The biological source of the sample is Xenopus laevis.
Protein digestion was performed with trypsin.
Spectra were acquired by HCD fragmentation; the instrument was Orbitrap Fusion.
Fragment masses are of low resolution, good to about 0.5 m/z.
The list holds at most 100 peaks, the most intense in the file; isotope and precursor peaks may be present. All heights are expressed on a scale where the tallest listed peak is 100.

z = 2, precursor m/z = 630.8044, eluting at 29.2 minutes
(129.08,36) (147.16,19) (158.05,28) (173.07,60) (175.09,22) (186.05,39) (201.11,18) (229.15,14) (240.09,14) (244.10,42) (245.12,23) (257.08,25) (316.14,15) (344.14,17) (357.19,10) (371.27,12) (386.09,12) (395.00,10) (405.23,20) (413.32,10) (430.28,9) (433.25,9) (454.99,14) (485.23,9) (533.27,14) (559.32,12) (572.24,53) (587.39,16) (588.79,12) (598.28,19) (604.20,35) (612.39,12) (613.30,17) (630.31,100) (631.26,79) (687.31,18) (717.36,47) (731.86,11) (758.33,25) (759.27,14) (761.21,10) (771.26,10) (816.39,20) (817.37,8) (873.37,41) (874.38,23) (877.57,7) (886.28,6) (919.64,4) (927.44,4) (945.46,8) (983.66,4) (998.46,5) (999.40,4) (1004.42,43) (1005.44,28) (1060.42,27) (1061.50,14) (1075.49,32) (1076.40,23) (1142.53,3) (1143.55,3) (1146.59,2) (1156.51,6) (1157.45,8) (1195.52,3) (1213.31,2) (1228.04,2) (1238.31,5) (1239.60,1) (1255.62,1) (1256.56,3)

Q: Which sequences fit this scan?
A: NAAMDAQEALAR
Confidence: 0.99

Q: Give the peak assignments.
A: 158.05 is a2, 175.09 is y1, 186.05 is b2, 229.15 is a3 or y2-NH3, 240.09 is b3-NH3, 257.08 is b3, 344.14 is y6++, 430.28 is y4, 485.23 is b5-H2O, 559.32 is y5, 687.31 is y6, 758.33 is y7, 759.27 is y7 M+1, 873.37 is y8, 874.38 is y8 M+1, 998.46 is b10-NH3, 1004.42 is y9, 1005.44 is y9 M+1, 1075.49 is y10, 1076.40 is y10 M+1, 1146.59 is y11

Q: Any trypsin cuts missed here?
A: None present.

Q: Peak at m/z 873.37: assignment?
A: m/z 873.37 is due to y8, that is, the last 8 residues (DAQEALAR), charge 1+.

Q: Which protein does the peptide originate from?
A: Arginine/serine-rich coiled-coil protein 2 (rsrc2, Q7ZYR8), residues 147 to 158; it is shared, with other genes numbering 2.